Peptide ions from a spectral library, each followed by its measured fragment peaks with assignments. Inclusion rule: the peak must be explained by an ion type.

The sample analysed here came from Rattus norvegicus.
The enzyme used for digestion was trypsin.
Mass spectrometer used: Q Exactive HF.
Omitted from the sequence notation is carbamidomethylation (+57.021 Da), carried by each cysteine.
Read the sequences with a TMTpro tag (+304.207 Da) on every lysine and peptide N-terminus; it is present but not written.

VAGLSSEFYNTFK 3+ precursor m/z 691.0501
948.533 ... 100 = b7
120.081 ... 98 = imm(F)
451.320 ... 83 = y1
598.389 ... 72 = y2
136.076 ... 64 = imm(Y)
645.426 ... 61 = b4
532.342 ... 47 = b3
732.459 ... 45 = b5
1095.602 ... 42 = b8
801.479 ... 39 = b6-H2O
699.437 ... 34 = y3
813.479 ... 31 = y4
930.522 ... 26 = b7-H2O
796.453 ... 25 = y4-NH3
404.283 ... 23 = b1
714.448 ... 21 = b5-H2O
819.490 ... 20 = b6
475.320 ... 16 = b2
920.538 ... 13 = a7
305.215 ... 13 = intact tag
1067.607 ... 12 = a8
795.469 ... 12 = y4-H2O
976.544 ... 11 = y5
959.517 ... 11 = y5-NH3
199.071 ... 11 = internal SE-H2O
216.098 ... 9 = internal NT
617.431 ... 9 = a4
217.082 ... 8 = internal SE
278.114 ... 7 = internal YN
1258.666 ... 5 = b9
Estimated confidence: 99%